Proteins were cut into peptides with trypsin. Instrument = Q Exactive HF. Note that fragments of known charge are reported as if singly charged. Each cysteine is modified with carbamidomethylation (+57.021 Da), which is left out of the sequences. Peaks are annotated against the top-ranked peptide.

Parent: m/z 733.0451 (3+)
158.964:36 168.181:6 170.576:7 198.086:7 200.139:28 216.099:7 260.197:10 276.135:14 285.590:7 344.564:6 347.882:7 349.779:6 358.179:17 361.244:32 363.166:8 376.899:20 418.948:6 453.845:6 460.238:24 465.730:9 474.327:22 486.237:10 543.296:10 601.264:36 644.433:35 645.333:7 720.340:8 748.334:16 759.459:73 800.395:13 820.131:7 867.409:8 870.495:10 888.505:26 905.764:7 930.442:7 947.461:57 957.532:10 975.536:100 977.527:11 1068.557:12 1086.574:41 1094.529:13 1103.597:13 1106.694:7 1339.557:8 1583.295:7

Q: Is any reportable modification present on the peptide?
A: Yes. Reportable: oxidation on M5 and deamidation on N13.

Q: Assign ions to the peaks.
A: [(260.197, "y2"), (361.244, "y3"), (474.327, "y4"), (644.433, "y6"), (759.459, "y7"), (888.505, "y8"), (975.536, "y9"), (1103.597, "y10"), (200.139, "b2"), (800.395, "b7"), (947.461, "b8"), (1094.529, "b9"), (870.495, "y8-H2O"), (957.532, "y9-H2O"), (1086.574, "y10-NH3"), (543.296, "y10-H2O²⁺"), (930.442, "b8-NH3"), (198.086, "int. QS-H2O"), (216.099, "int. QS"), (276.135, "int. FQ"), (358.179, "int. PLM(+15.99)"), (363.166, "int. FQS"), (486.237, "int. PLM(+15.99)Q"), (601.264, "int. PLM(+15.99)QD"), (748.334, "int. PLM(+15.99)QDF")]

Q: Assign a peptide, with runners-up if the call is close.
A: AKPLM(+15.99)QDFFQSEN(+0.98)GLLTLK 0.90; AKP(+15.99)LMQDFFQSEN(+0.98)GLLTLK 0.05
The fragments leave the site open.

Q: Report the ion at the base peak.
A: At m/z 975.536 the ion is y9, which denotes the last 9 residues (SENGLLTLK), charge 1+.